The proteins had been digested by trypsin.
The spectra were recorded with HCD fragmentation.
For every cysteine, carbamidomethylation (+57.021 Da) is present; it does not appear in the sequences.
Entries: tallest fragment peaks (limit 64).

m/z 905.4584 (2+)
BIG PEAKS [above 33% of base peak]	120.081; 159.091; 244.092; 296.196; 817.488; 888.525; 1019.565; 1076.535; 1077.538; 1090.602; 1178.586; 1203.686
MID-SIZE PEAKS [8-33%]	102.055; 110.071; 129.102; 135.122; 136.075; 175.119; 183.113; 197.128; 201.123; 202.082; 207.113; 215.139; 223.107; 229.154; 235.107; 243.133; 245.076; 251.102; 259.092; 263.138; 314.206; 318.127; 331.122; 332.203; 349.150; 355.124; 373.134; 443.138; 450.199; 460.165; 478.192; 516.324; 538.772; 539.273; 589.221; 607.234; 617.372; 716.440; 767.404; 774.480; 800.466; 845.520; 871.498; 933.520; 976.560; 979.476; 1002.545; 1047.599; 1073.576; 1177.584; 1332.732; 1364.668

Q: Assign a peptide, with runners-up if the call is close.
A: FSNEEIAMATVTALR[Deamidated]R, 85%; or anything else, 15%

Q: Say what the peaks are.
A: y1 = 175.12, y2 = 332.20, y4 = 516.32, y5 = 617.37, y6 = 716.44, y7 = 817.49, y8 = 888.53, y9 = 1019.57, y10 = 1090.60, y11 = 1203.69, y12 = 1332.73, b2 = 235.11, b3 = 349.15, b4 = 478.19, b5 = 607.23, y7-NH3 = 800.47, y8-NH3 = 871.50, y9-NH3 = 1002.55, y10-NH3 = 1073.58, b5-H2O = 589.22, a2 = 207.11, a4 = 450.20, int. TV-H2O = 183.11, int. TV = 201.12, int. SN = 202.08, int. EI-CO = 215.14, int. EI = 243.13, int. NE = 244.09, int. EE = 259.09, int. SNE = 331.12, int. NEE-H2O = 355.12, int. NEE = 373.13, int. SNEE = 460.17, imm. E = 102.06, imm. F = 120.08

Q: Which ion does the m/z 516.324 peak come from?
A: For m/z 516.324, the assignment is y4: the last 4 residues (ALRR), charge 1+.

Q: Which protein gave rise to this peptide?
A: Fructose-bisphosphate aldolase A (Aldoa, P05064), residues 244 to 259; the same sequence is also encoded elsewhere (other genes: 1).